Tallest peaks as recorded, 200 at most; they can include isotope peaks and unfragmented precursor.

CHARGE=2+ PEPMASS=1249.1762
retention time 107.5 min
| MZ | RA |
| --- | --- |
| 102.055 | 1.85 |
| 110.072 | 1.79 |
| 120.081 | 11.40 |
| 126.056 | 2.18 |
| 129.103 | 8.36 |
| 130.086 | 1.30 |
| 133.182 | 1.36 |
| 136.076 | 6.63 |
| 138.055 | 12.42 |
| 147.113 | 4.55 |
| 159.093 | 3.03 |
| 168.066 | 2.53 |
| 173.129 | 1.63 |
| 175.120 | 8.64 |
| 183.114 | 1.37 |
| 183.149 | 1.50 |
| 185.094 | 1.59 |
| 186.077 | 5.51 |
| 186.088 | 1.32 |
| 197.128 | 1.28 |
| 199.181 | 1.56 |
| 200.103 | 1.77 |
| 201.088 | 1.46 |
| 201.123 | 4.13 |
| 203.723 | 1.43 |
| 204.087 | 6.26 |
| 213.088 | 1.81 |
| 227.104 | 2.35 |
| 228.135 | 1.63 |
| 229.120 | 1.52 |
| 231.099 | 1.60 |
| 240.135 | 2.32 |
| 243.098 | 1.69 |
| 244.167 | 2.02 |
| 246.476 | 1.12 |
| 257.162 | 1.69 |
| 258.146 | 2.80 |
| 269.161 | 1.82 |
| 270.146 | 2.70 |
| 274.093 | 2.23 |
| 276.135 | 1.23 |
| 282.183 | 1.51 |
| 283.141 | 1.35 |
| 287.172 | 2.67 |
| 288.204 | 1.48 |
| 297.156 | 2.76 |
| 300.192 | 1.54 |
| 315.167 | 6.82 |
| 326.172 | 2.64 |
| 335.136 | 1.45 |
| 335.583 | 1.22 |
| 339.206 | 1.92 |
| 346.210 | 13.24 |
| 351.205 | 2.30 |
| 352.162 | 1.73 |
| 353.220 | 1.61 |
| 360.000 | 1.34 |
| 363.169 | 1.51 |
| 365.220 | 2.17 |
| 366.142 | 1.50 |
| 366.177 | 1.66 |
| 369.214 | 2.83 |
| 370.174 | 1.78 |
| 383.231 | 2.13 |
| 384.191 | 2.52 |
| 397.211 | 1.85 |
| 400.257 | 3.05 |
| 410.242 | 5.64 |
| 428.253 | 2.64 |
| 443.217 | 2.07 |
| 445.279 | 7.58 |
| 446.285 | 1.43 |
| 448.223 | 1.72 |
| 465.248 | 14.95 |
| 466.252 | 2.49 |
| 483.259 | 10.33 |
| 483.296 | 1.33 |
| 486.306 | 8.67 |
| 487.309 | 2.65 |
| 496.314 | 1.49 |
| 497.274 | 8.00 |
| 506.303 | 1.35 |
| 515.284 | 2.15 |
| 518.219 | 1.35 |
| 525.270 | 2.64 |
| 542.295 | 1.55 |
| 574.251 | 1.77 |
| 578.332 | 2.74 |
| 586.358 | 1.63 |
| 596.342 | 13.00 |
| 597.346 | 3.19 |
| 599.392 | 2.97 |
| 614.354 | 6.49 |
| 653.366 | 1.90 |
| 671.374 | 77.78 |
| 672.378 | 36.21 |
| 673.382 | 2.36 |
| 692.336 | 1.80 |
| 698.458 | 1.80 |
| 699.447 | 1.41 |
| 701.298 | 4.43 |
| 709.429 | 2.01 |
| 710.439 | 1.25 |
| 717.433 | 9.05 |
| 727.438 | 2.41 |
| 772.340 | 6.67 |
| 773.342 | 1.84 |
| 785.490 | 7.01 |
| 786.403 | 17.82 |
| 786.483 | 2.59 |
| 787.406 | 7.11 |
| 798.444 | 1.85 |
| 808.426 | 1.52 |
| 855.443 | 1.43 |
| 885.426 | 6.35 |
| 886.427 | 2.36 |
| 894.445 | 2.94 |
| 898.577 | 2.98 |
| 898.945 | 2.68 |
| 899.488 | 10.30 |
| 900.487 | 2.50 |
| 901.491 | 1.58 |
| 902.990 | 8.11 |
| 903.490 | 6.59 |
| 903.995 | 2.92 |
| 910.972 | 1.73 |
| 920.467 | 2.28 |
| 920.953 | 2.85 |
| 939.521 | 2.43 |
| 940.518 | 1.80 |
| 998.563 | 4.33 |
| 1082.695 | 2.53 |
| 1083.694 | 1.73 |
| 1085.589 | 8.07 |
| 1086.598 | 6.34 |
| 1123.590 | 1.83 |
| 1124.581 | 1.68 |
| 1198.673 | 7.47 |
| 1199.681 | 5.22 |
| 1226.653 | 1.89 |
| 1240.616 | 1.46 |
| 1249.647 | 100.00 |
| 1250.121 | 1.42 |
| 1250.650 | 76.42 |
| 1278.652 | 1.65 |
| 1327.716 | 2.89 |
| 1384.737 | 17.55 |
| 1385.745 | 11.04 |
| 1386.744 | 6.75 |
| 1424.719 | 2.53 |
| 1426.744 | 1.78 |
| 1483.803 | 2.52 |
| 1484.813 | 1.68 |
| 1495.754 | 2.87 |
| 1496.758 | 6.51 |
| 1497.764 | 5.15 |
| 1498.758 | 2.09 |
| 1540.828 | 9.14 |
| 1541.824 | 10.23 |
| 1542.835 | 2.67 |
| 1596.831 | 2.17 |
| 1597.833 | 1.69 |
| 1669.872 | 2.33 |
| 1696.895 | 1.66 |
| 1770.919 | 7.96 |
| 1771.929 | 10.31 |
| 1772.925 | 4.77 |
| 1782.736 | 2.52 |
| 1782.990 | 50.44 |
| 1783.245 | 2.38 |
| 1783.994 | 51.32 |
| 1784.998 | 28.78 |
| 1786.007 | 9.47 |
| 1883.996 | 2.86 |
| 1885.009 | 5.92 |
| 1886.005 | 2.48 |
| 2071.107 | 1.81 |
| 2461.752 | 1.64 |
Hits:
1. GGSLLSVITEGVGELSVIDPEVAQK: 0.99
Theoretical neutral mass: 2496.3323 Da | Explained intensity: 41% | Protein match: Phosphatidylinositol 4-kinase beta (PI4KB, Q9UBF8) | Observed mass: 2496.338 Da
Peak assignments: [(671.374, "y6"), (672.378, "y6 13C"), (786.403, "y7"), (1384.737, "y13"), (346.210, "y3"), (596.342, "b7-H2O"), (1385.745, "y13 13C"), (1771.929, "y17 13C"), (899.488, "y8"), (1541.824, "y15 13C"), (1540.828, "y15"), (129.103, "y1-H2O"), (1085.589, "y10"), (497.274, "b6-H2O"), (1770.919, "y17"), (445.279, "y4"), (1198.673, "y11"), (787.406, "y7 13C"), (315.167, "b4"), (1386.744, "y13 13C2"), (614.354, "b7"), (1086.598, "y10 13C"), (1885.009, "y18 13C"), (410.242, "b5-H2O"), (1199.681, "y11 13C"), (1772.925, "y17 13C2"), (147.113, "y1"), (998.563, "y9"), (201.123, "SL internal"), (597.346, "b7-H2O 13C"), (400.257, "a5"), (1327.716, "y12"), (1883.996, "y18"), (258.146, "y2-NH3"), (297.156, "b4-H2O"), (287.172, "a4"), (1542.835, "y15 13C2"), (525.270, "PEVAQ internal"), (326.172, "IDP internal"), (428.253, "b5"), (1483.803, "y14"), (900.487, "y8 13C"), (1886.005, "y18 13C2"), (939.521, "b10-H2O"), (727.438, "b8"), (673.382, "y6 13C2"), (227.104, "PE internal"), (1669.872, "y16"), (515.284, "b6"), (709.429, "b8-H2O"), (653.366, "y6-H2O"), (102.055, "imm. E"), (397.211, "PEVA internal"), (213.088, "DP internal"), (940.518, "b10-H2O 13C"), (200.103, "AQ internal"), (257.162, "y2-H2O"), (1484.813, "y14 13C"), (173.129, "SL-CO internal"), (586.358, "a7"), (231.099, "TE internal"), (185.094, "DP-CO internal"), (901.491, "y8 13C2"), (300.192, "LSV internal"), (229.120, "ID internal"), (282.183, "LSV-H2O internal"), (446.285, "y4 13C"), (699.447, "a8"), (183.114, "SL-H2O internal"), (130.086, "y1-NH3"), (710.439, "b8-H2O 13C")]

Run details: Species: Homo sapiens. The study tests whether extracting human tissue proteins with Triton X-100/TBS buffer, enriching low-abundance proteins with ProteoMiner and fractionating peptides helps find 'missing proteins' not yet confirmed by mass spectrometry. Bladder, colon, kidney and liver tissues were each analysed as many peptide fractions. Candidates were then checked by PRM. Sample details: material: bladder tissue; method: LC-MS/MS, Q Exactive HF. Fragmentation type: HCD.